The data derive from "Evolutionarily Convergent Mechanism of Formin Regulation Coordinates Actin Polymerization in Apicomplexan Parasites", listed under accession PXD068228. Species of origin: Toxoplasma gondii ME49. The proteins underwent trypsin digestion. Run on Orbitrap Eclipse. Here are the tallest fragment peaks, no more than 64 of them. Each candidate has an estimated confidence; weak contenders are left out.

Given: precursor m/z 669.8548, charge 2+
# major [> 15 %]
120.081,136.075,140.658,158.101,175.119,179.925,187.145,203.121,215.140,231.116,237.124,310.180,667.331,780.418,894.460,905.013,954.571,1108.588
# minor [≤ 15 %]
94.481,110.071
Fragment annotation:
310.180	y2+ +YK
667.331	y5+ +EDL
780.418	y6+ +L
894.460	y7+ +N
1108.588	y9+ +TL
231.116	b2+ +MV
203.121	a2+
187.145	internal-TL-CO
215.140	internal-TL
136.075	Y immonium
Call: MVTLNLEDLYK (very high, 99%)
Modified residues: none | Cleavages seen: 5 of 10 | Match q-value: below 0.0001 | Taxon: Toxoplasma gondii | Precursor neutral mass: 1337.695 Da | Order not fixed by the main ion series: M1-V2, T3-L4, E7-L9, Y10-K11